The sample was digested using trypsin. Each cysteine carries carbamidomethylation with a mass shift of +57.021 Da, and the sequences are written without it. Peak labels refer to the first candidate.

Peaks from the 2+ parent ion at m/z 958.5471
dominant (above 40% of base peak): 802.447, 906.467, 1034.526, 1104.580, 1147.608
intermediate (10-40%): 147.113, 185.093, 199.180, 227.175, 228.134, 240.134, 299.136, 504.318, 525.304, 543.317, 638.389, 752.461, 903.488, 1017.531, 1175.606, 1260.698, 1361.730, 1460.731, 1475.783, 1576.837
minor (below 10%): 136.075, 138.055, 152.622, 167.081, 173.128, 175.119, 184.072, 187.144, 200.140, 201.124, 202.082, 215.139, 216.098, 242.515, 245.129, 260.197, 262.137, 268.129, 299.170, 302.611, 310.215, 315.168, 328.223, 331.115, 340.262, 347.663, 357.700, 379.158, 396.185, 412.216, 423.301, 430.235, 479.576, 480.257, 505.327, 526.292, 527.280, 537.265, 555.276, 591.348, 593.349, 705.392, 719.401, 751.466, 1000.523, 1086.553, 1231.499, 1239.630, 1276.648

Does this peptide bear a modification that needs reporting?
No reportable modification.

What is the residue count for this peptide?
Peptide length = 17 residues.

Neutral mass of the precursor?
1915.080 Da, from (m/z − 1.00728) × 2.

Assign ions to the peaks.
175.12: y1+; 480.26: y4+; 593.35: y5+; 906.47: y8+; 1034.53: y9+; 1147.61: y10+; 1260.70: y11+; 1361.73: y12+; 1475.78: y13+; 1576.84: y14+; 227.18: b2+; 340.26: b3+; 423.30: b4-H2O+; 638.39: b6-H2O+; 751.47: b7-H2O+; 752.46: b7-NH3+; 199.18: a2+; 167.08: internal-PS-H2O; 185.09: internal-PS; 187.14: internal-LT-CO; 215.14: internal-LT; 216.10: internal-TN; 310.22: internal-ILT-H2O; 328.22: internal-ILT; 136.08: imm. Y

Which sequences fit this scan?
* IILTNTLIQPSEIAAYR (0.99)

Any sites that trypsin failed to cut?
None.

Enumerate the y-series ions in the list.
y1, y4, y5, y8, y9, y10, y11, y12, y13 and y14.

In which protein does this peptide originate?
site-specific DNA-methyltransferase (adenine-specific) (BB432_01650, A0AAX0RK61, Helicobacter pylori), residues 436 to 452 (not unique: other genes encoding it, 1).

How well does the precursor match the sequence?
Expected m/z 958.5462; deviation +0.9 ppm.